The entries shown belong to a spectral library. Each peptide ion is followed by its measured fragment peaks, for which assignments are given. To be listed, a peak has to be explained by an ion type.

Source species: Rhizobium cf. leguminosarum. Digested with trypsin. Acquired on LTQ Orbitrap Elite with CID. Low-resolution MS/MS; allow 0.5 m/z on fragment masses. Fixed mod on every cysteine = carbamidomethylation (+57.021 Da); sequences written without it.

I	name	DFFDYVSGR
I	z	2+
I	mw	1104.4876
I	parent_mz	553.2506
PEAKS
m=231.97 h=66 = y2 / m=234.87 h=379 = a2 / m=262.85 h=311 = b2 / m=319.01 h=338 = y3 / m=410.02 h=138 = b3 / m=418.10 h=287 = y4
m=422.09 h=156 = y7^2 / m=525.04 h=174 = b4 / m=544.17 h=188 = prec-H2O^2 / m=581.20 h=271 = y5 / m=670.17 h=29 = b5-H2O / m=688.18 h=290 = b5
m=689.15 h=32 = b5+i / m=696.22 h=502 = y6 / m=697.20 h=56 = y6+i / m=769.28 h=41 = b6-H2O / m=787.23 h=254 = b6 / m=788.23 h=39 = b6+i
m=825.36 h=30 = y7-H2O / m=843.34 h=999 = y7 / m=844.28 h=191 = y7+i / m=856.20 h=29 = b7-H2O / m=874.30 h=112 = b7 / m=875.28 h=37 = b7+i
Confidence in the match: 99%